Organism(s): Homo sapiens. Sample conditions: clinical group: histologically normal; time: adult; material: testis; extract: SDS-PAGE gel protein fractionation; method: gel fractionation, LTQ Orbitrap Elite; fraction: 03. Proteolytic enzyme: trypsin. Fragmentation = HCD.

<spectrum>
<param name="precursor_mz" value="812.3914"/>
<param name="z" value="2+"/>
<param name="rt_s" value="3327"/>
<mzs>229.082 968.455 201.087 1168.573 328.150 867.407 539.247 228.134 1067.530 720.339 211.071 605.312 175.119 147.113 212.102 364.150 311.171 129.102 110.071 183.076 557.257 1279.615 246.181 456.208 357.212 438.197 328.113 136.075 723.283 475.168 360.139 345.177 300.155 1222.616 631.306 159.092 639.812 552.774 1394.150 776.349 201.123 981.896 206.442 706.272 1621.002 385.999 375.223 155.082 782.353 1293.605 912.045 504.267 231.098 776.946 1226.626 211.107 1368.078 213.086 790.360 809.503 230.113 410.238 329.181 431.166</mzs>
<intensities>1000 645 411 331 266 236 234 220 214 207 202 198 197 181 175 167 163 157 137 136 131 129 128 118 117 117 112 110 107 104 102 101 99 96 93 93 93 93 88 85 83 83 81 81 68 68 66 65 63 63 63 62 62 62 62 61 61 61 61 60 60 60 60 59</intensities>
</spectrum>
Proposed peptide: (+42.01)-GEVQTVTFDTEEVK (confident)
Formula: C70H110N16O28 | Precursor error: +0.4 ppm | Matched intensity: 72% | Backbone bonds with an ion: 12 of 13 | Species: Homo sapiens | Neutral mass: 1622.768 Da | Residues whose order the peaks leave open: G1-E2
Annotated peaks: 147.113 [y1], 246.181 [y2], 375.223 [y3], 504.267 [y4], 605.312 [y5], 720.339 [y6], 867.407 [y7], 968.455 [y8], 1067.530 [y9], 1168.573 [y10], 229.082 [b2], 328.150 [b3], 456.208 [b4], 557.257 [b5], 129.102 [y1-H2O], 357.212 [y3-H2O], 1279.615 [y11-NH3], 639.812 [y11-H2O^2], 211.071 [b2-H2O], 438.197 [b4-H2O], 539.247 [b5-H2O], 201.087 [a2], 300.155 [a3], 201.123 [internal TV], 212.102 [internal QT-H2O], 213.086 [internal TE-H2O], 228.134 [internal VQ], 230.113 [internal QT], 231.098 [internal TE], 311.171 [internal VQT-H2O], 329.181 [internal VQT], 360.139 [internal TEE], 364.150 [internal TFD], 475.168 [internal DTEE]